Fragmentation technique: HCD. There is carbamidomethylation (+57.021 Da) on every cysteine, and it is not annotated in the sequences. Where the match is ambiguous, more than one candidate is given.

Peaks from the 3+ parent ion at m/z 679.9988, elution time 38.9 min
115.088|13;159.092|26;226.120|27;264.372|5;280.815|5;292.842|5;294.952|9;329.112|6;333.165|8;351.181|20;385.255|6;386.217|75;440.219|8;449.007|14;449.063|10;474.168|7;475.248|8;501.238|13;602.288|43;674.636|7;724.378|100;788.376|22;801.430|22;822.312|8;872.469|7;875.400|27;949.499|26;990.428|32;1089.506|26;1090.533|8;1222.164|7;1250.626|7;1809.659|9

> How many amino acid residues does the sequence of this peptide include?
It contains 17 residues.

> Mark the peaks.
386.217 (y3 +PNR), 501.238 (y4 +D), 602.288 (y5 +T), 788.376 (y6 +W), 875.400 (y7 +S), 990.428 (y8 +D), 1089.506 (y9 +V), 351.181 (b3 +NVH), 724.378 (b6 +PYI), 949.499 (b8 +PQ), 475.248 (b8²⁺), 1250.626 (b11 +VDS), 333.165 (b3-H2O), 226.120 (internal-PQ), 159.092 (immonium W)

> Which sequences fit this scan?
- NVHPYIPQVDSWTDPNR (prob. 0.99)

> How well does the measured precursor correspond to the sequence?
The expected m/z is 679.9974, making the error +2.0 ppm.

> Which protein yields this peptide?
Homeobox protein Hox-D10 (HOXD10, P28358), residues 70 to 86.

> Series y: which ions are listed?
y3, y4, y5, y6, y7, y8 and y9.